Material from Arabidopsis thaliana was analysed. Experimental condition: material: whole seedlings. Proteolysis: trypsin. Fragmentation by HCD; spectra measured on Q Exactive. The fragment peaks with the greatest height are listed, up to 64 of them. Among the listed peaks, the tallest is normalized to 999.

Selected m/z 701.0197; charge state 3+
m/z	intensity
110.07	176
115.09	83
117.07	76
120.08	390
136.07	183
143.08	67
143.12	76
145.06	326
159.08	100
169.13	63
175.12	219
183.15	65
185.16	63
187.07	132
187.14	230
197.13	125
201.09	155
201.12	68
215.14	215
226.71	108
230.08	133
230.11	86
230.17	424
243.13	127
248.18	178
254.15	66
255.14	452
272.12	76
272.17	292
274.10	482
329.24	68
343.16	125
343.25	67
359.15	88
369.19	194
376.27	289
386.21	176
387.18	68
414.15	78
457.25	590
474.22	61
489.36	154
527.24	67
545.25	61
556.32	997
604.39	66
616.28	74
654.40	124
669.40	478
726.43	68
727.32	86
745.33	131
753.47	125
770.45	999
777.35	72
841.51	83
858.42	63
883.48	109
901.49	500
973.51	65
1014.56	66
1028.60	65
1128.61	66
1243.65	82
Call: SGELSAAEIDNLMTIVANPR
Confidence in the match: 0.99
Runners-up: nothing close
Formula: C88H149N25O32S
Precursor error: -7.1 ppm
Protein: 40S ribosomal protein S18 (AXX17_At1g34840, A0A178W302)
Position in protein: 56-75
Protein's organism: Arabidopsis thaliana
Peak assignments: y1 +R = 175.12; y2 +P = 272.17; y3 +N = 386.21; y4 +A = 457.25; y5 +V = 556.32; y6 +I = 669.40; y7 +T = 770.45; y8 +M = 901.49; y9 +L = 1014.56; y10 +N = 1128.61; y11 +D = 1243.65; b2 +SG = 145.06; b3 +E = 274.10; b4 +L = 387.18; b5 +S = 474.22; b6 +A = 545.25; b7 +A = 616.28; b8 +E = 745.33; b9 +I = 858.42; y2-NH3 = 255.14; y8-H2O = 883.48; b6-H2O = 527.24; b8-H2O = 727.32; a2 = 117.07; internal-AA-CO = 115.09; internal-AA = 143.08; internal-SA = 159.08; internal-GE = 187.07; internal-TI-CO = 187.14; internal-TI-H2O = 197.13; internal-AE = 201.09; internal-LS = 201.12; internal-TI = 215.14; internal-DN = 230.08; internal-SAA = 230.11; internal-EL = 243.13; internal-AAE = 272.12; internal-IDN = 343.16; internal-SAAE = 359.15